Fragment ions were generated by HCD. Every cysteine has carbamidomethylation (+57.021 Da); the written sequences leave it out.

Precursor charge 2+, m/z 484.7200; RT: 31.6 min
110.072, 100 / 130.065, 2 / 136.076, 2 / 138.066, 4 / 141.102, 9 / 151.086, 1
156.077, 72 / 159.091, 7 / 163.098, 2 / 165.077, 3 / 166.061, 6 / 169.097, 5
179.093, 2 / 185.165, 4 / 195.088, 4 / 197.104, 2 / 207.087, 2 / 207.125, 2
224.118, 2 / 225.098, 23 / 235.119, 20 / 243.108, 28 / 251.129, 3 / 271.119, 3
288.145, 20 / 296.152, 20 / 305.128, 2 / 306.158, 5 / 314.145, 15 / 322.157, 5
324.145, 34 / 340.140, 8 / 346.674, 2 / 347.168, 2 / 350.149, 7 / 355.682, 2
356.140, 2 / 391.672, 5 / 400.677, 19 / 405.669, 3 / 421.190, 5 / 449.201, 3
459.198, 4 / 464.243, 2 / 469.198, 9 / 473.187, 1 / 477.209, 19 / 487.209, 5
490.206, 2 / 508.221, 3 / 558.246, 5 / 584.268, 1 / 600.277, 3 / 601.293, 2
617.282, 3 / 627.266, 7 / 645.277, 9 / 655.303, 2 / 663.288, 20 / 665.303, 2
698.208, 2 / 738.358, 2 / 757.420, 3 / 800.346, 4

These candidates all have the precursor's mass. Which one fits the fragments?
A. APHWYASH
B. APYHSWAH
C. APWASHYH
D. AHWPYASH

A

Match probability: 90%
Peak assignments:
mz,ion
110.07,immonium H
156.08,y1
324.15,HW internal
243.11,y2
225.10,y2-H2O
288.15,b3-H2O
235.12,PH internal
296.15,HW-CO internal
663.29,y5
477.21,y4
400.68,y6 2+
314.15,y3
141.10,a2
645.28,y5-H2O
159.09,immonium W
350.15,WY internal
322.16,WY-CO internal
421.19,WYA internal
169.10,b2
306.16,b3
487.21,HWY internal
391.67,y6-H2O 2+
558.25,HWYA internal
800.35,y6
459.20,y4-H2O
138.07,y1-H2O
449.20,y7 2+
508.22,WYAS internal
136.08,immonium Y
207.13,PH-CO internal
655.30,b5
151.09,b2-H2O